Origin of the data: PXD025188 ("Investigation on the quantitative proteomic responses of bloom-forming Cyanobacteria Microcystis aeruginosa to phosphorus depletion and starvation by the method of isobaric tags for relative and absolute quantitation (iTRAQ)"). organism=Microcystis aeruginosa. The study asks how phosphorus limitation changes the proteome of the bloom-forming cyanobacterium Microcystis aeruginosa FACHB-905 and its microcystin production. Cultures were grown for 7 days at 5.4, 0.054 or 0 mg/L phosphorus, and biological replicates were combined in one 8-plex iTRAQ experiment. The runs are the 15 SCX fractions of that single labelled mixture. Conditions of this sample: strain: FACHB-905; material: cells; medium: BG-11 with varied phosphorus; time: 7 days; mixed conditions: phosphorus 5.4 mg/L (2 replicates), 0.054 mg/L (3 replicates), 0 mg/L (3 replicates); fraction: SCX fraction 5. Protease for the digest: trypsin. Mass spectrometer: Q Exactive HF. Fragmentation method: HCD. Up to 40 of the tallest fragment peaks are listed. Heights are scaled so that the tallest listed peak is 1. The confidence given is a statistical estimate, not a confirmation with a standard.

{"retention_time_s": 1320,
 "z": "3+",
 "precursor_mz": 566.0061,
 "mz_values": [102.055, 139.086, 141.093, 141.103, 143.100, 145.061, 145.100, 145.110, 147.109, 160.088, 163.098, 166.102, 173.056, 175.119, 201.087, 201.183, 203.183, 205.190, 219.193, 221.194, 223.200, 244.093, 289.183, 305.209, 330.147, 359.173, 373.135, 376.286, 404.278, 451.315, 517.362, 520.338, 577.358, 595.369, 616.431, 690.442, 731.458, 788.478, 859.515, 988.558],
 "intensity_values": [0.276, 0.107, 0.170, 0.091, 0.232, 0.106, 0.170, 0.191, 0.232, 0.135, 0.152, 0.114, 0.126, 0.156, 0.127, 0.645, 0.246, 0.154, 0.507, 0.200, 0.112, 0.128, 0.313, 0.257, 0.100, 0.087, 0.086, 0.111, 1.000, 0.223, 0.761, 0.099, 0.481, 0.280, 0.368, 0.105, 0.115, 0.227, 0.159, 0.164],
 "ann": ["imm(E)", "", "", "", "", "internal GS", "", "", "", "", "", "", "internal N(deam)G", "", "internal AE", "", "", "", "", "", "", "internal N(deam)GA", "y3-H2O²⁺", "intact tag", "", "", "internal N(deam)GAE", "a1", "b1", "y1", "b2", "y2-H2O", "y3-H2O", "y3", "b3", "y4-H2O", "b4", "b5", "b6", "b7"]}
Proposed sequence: (itraq8)-VLVN(deam)GAELGSK(itraq8)
Chance of being right: 99%
Elemental formula: C61[13C]14H130N18[15N]2O23 | Monoisotopic mass: 1695.0028 Da | Intensity explained: 59% | Cleavages seen: 9 of 10 | From protein: ATP synthase epsilon chain (atpC, B0JFM8) | Taxon: Microcystis aeruginosa | Observed mass: 1694.996 Da | Order not fixed by the main ion series: G9-S10